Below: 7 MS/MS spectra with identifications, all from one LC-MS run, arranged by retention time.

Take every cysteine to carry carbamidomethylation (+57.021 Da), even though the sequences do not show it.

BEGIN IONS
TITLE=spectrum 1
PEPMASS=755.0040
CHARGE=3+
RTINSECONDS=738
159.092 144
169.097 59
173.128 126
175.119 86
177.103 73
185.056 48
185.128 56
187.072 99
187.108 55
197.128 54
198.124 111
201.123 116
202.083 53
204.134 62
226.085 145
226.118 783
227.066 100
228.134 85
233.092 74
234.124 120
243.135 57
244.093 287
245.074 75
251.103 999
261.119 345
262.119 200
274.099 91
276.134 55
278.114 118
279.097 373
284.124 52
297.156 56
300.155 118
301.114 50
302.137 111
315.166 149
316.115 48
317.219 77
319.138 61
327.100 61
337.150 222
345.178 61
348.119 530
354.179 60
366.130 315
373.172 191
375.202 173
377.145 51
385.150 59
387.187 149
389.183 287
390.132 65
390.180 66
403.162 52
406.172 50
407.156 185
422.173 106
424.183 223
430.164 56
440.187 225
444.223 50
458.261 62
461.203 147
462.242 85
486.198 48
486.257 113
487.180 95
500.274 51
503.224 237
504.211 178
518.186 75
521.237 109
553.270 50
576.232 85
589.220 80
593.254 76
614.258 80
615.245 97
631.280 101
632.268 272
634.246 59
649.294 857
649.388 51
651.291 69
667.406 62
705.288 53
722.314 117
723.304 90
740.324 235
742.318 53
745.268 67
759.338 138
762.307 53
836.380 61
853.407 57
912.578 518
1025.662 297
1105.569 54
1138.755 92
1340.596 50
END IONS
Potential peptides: {"DYSINFIADENGFQPQYNQ": "90%"}
Modified residues: none | Molecular formula: C101H139N25O35 | Mass error: +1.6 ppm | Bond coverage: 8 of 18 | Protein: Endocuticle structural glycoprotein Abd-6 (Abd-6, A0A222NTA4)
Assignments: a2 = 251.103 | y5 = 649.294 | b3-H2O = 348.119 | b2 = 279.097 | y2 = 261.119 | b3 = 366.130 | y2-NH3 = 244.093 | int. PQY = 389.183 | y5-NH3 = 632.268 | int. PQYN = 503.224 | b6 = 740.324 | y3 = 424.183 | y3-NH3 = 407.156 | int. INF = 375.202 | int. SIN = 315.166 | b4-H2O = 461.203 | int. IAD = 300.155 | b6-H2O = 722.314 | b6-NH3 = 723.304 | b5-NH3 = 576.232 | b5 = 593.254 | b7-NH3 = 836.380 | int. NGF = 319.138 | int. QPQ = 354.179 | b7 = 853.407 | int. SIN-H2O = 297.156 | y3-H2O = 406.172 | int. ENG = 301.114 | int. ADE = 316.115

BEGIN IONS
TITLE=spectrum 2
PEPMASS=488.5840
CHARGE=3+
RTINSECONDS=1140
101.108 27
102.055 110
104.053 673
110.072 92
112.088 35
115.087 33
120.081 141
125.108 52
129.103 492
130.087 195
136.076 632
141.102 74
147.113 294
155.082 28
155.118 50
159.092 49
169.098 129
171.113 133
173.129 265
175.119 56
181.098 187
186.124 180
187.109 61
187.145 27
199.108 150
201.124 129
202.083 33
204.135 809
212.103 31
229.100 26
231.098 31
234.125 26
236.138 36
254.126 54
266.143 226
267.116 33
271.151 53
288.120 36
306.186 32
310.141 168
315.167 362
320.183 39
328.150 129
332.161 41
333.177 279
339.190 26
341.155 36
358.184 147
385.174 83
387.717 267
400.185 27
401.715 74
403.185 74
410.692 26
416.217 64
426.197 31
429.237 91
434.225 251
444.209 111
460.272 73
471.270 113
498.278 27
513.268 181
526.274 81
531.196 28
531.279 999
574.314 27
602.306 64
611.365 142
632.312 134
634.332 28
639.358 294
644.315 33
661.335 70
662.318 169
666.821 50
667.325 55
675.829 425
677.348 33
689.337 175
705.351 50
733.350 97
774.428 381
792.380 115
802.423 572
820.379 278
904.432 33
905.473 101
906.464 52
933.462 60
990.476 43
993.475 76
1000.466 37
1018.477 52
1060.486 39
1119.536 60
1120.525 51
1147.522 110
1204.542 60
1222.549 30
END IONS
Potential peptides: {"LSNRPAYMPTEGK": "99%"}
Modified residues: none | Molecular formula: C63H102N18O20S | Mass error: +4.3 ppm | Bond coverage: 11 of 12
Assignments: y5 = 531.279 | y2 = 204.135 | imm(M) = 104.053 | imm(Y) = 136.076 | b7 = 802.423 | y1-H2O = 129.103 | y12²⁺ = 675.829 | a7 = 774.428 | b3 = 315.167 | b6 = 639.358 | y1 = 147.113 | y3 = 333.177 | a2 = 173.129 | y4 = 434.225 | y5²⁺ = 266.143 | y1-NH3 = 130.087 | int. PT-H2O = 181.098 | y5-H2O = 513.268 | y2-H2O = 186.124 | y6 = 662.318 | int. PTE-H2O = 310.141 | int. PT = 199.108 | int. SNR = 358.184 | a6 = 611.365 | y11²⁺ = 632.312 | int. PT-CO = 171.113 | int. PA = 169.098 | int. PTE = 328.150 | b2 = 201.124 | b4 = 471.270 | imm(E) = 102.055 | a8 = 905.473 | int. PTEG = 385.174 | y9 = 993.475 | int. PA-CO = 141.102 | b7²⁺ = 401.715 | y4-H2O = 416.217 | y2-NH3 = 187.109 | b8 = 933.462 | y12-H2O²⁺+i = 667.325 | int. NR = 271.151 | y12-H2O²⁺ = 666.821 | int. PAY = 332.161 | b6²⁺ = 320.183 | b4²⁺ = 236.138 | int. TEG = 288.120 | imm(R-NH3) = 112.088 | y6-H2O = 644.315 | int. SN = 202.083 | int. TE = 231.098 | imm(K) = 101.108 | int. MP = 229.100

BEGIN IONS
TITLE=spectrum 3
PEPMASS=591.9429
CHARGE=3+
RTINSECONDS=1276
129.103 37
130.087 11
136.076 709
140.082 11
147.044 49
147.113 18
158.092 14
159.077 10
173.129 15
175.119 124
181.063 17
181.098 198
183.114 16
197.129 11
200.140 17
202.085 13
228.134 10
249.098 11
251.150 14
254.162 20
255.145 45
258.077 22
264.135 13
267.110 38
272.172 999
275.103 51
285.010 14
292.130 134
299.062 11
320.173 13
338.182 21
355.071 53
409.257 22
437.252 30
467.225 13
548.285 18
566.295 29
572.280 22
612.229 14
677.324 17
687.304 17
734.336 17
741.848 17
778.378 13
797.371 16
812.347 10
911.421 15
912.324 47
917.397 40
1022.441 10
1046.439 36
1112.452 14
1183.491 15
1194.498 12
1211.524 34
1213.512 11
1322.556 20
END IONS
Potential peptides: {"YQVSIHETEDANDPR": "99%"}
Modified residues: none | Molecular formula: C74H112N22O29 | Mass error: +5.8 ppm | Bond coverage: 8 of 14
Assignments: y2 = 272.172 | imm(Y) = 136.076 | b2 = 292.130 | y1 = 175.119 | b2-NH3 = 275.103 | y2-NH3 = 255.145 | y8 = 917.397 | int. HE = 267.110 | y9 = 1046.439 | int. VSIH = 437.252 | y5 = 572.280 | int. SIH = 338.182 | y2-H2O = 254.162 | int. QV-CO = 200.140 | y13²⁺ = 741.848 | y6 = 687.304 | y10 = 1183.491 | y1-NH3 = 158.092 | int. IH = 251.150 | int. SIHE = 467.225 | a2 = 264.135 | int. SIH-H2O = 320.173 | int. HE-H2O = 249.098 | int. QV = 228.134

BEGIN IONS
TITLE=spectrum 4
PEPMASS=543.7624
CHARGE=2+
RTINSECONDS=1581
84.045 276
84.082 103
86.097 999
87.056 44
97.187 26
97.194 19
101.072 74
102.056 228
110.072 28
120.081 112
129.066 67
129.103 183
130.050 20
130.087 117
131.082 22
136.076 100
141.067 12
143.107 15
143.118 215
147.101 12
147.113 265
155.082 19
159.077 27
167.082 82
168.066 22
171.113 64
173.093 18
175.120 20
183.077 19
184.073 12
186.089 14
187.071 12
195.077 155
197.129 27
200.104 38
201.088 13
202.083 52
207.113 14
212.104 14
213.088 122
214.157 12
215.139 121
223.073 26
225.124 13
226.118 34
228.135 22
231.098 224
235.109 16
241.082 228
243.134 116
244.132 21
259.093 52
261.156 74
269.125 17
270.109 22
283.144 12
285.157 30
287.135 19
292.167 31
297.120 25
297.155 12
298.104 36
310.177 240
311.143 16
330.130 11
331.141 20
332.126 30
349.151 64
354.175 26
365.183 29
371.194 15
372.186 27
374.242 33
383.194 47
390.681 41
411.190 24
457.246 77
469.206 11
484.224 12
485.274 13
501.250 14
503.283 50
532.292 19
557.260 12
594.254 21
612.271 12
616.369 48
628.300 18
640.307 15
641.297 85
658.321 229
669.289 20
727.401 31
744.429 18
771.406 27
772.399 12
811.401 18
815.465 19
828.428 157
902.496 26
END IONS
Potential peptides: {"EEGLNSFYK": "99%"}
Modified residues: none | Molecular formula: C49H71N11O17 | Mass error: +6.7 ppm | Bond coverage: 6 of 8 | Protein: Phosphate carrier protein, mitochondrial (PiC, A0A1Y1BB46)
Assignments: imm(L/I) = 86.097 | imm(E-H2O) = 84.045 | y1 = 147.113 | y2 = 310.177 | y5 = 658.321 | b2-H2O = 241.082 | a1 = 102.056 | a2 = 231.098 | int. GL-CO = 143.118 | y1-H2O = 129.103 | y7 = 828.428 | y1-NH3 = 130.087 | imm(F) = 120.081 | imm(K-NH3) = 84.082 | imm(Y) = 136.076 | y5-NH3 = 641.297 | y3 = 457.246 | int. GL = 171.113 | int. NSF = 349.151 | int. NS = 202.083 | b2 = 259.093 | imm(N) = 87.056 | b3-H2O = 298.104 | y2-H2O = 292.167 | int. GLN = 285.157 | int. GLNS = 372.186 | y6 = 771.406 | int. EG-CO = 159.077 | b4-H2O = 411.190 | int. LN = 228.135 | int. NSF-H2O = 331.141 | y7-NH3 = 811.401 | int. SF = 235.109 | y5-H2O = 640.307 | int. SF-CO = 207.113 | int. EG = 187.071 | int. NS-H2O = 184.073
Probable second peptide in the scan: LEEAGGATSAQIELNK, charge 3, m/z 544.28; its peaks: b2 = 243.134 | y2 = 261.156 | y3 = 374.242 | y4 = 503.283 | b6 = 557.260 | y5 = 616.369 | b7 = 628.300 | y6 = 744.429 | y7 = 815.465 | y8 = 902.496

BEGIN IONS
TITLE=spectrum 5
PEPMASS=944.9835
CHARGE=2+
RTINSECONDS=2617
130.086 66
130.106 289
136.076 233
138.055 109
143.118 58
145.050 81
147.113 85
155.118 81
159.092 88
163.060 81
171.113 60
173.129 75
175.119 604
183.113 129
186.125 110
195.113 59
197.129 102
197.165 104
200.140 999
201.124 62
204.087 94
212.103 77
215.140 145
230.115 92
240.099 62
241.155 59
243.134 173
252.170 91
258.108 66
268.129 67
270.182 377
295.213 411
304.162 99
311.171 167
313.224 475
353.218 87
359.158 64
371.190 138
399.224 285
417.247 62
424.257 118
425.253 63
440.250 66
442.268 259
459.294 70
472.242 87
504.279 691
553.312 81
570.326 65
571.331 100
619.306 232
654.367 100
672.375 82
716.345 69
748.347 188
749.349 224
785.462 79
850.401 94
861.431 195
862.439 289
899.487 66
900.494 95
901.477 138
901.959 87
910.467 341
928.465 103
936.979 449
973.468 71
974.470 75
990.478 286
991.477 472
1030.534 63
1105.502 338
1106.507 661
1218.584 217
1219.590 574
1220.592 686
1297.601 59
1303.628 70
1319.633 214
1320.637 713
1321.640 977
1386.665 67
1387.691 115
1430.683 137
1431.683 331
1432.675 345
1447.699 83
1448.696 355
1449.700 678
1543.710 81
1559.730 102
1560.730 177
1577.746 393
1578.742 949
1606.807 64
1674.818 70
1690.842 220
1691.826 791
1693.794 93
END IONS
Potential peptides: {"AKLEQTLDELEDSLER": "99%"}
Modified residues: none | Molecular formula: C79H133N21O32 | Mass error: +5.2 ppm | Bond coverage: 14 of 15
Assignments: b2 = 200.140 | y4 = 504.279 | y1 = 175.119 | b3 = 313.224 | b3-H2O = 295.213 | y9 = 1105.502 | y8 = 990.478 | b4 = 442.268 | y5 = 619.306 | y10 = 1218.584 | y11 = 1319.633 | y7 = 861.431 | y6 = 748.347 | int. LEQ = 371.190 | y12-NH3 = 1430.683 | b2-NH3 = 183.113 | b4-H2O = 424.257 | y2 = 304.162 | int. LEQT = 472.242 | y12 = 1447.699 | b8 = 899.487 | b5 = 570.326 | int. EQT = 359.158 | y3 = 417.247

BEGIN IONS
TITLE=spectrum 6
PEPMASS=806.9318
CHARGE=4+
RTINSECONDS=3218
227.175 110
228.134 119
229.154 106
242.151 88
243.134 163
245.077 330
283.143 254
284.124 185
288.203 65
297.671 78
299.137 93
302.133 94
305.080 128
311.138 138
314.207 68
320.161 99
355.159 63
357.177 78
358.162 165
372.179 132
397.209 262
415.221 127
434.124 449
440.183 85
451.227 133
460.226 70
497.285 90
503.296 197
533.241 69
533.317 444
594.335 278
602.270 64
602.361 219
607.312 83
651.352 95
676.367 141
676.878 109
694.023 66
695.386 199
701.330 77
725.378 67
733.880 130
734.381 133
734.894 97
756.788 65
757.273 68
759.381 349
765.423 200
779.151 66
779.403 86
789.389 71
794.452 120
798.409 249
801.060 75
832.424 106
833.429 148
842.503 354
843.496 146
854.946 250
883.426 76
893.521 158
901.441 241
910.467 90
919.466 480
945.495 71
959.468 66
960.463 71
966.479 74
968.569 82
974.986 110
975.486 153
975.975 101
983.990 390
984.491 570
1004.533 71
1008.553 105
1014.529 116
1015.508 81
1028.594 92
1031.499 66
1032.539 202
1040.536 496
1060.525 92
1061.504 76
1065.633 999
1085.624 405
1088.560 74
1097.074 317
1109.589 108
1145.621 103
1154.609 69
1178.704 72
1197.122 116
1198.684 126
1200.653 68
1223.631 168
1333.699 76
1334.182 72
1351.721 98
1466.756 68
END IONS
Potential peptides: {"LPNSFSSVSILLEEIEDKNTDKYVSQLR": "99%"}
Modified residues: none | Molecular formula: C142H230N36O49 | Mass error: +11.4 ppm | Bond coverage: 18 of 27 | Protein: Apolipophorins (Q9U943)
Assignments: y16²⁺+i = 984.491 | y17²⁺ = 1040.536 | b9 = 919.466 | y16²⁺ = 983.990 | y18²⁺ = 1097.074 | y14²⁺ = 854.946 | y13²⁺ = 798.409 | b9-H2O = 901.441 | y5 = 602.361 | b10 = 1032.539 | y6 = 765.423 | y4 = 503.296 | y10 = 1223.631 | int. IED = 358.162 | y7 = 893.521 | y16-NH3²⁺ = 975.486 | y11²⁺ = 676.367 | y12²⁺+i = 734.381 | int. LEE = 372.179 | y12²⁺ = 733.880 | y20²⁺ = 1197.122 | b10-H2O = 1014.529 | y16-H2O²⁺ = 974.986 | y9 = 1109.589 | b8 = 832.424 | y8 = 1008.553 | b11 = 1145.621 | y11 = 1351.721 | int. PNS = 299.137 | y15-H2O²⁺ = 910.467 | b10-NH3 = 1015.508 | y23²⁺ = 1333.699 | y18-NH3²⁺ = 1088.560 | y13-H2O²⁺ = 789.389 | y12 = 1466.756 | int. SIL = 314.207 | y12-NH3²⁺ = 725.378 | y17³⁺ = 694.023 | y2 = 288.203

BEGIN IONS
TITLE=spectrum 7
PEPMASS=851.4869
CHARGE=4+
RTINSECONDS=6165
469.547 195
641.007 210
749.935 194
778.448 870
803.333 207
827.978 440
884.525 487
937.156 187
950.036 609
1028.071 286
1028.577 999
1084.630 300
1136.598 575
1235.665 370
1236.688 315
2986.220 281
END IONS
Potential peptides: {"AYVAFRSIVEVIGVMLVGLVFGILSRFSFGR": "90%"}
Modified residues: none | Molecular formula: C162H256N40O38S | Mass error: +4.0 ppm | Bond coverage: 8 of 30 | Protein: Saccharopine dehydrogenase NADP binding domain-containing protein (HERILL_LOCUS7627, A0A7R8UPS3)
Assignments: y14²⁺ = 778.448 | y17²⁺ = 950.036 | b10 = 1136.598 | y16²⁺ = 884.525 | y15²⁺ = 827.978 | b11 = 1235.665 | y20²⁺ = 1084.630 | y19²⁺ = 1028.071 | y13²⁺ = 749.935

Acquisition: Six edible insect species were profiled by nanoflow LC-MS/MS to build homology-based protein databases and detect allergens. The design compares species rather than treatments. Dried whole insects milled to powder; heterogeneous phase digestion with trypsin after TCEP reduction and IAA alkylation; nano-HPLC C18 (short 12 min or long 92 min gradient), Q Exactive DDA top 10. The sample: material: dried whole insect powder. Protease: trypsin. Data were collected on Q Exactive HF.